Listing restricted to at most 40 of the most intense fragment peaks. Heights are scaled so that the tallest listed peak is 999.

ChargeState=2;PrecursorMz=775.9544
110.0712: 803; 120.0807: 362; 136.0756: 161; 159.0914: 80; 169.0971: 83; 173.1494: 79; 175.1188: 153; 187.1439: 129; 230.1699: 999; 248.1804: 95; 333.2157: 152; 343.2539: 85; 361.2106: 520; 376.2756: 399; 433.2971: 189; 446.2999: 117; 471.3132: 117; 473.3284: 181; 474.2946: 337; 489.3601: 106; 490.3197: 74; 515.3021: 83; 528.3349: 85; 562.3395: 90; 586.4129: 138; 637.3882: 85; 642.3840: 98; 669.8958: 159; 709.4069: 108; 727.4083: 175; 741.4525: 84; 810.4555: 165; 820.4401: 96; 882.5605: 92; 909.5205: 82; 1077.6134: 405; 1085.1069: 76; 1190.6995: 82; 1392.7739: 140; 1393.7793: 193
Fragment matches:
- 376.2756: y1
- 433.2971: y2
- 562.3395: y3
- 709.4069: y4
- 810.4555: y5
- 909.5205: y6
- 1077.6134: y8
- 1190.6995: y9
- 361.2106: b1
- 474.2946: b2
- 642.3840: b4
- 741.4525: b5
- 333.2157: a1
- 446.2999: a2
- 169.0971: PA internal
- 120.0807: imm. F
- 230.1699: whole tag
Proposed sequence: (+229.16)-MLPAVTFEGK(+229.16), secure
Modifications: a TMT 6/10/11-plex tag on the N-terminus and a TMT 6/10/11-plex tag on K10
Formula: C66[13C]8H121N13[15N]2O18S
Share of listed intensity explained: 56%
Bond coverage: 8 of 9

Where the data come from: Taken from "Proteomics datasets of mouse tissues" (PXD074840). Taxon: Mus musculus. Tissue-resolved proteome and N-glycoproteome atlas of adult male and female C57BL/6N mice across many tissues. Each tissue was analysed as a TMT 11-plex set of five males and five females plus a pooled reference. Sample conditions: strain: C57BL/6N; sex: male and female mixed in TMT set. The proteins underwent trypsin digestion. The fragmentation method was HCD, and the measurements were made on Orbitrap Exploris 240.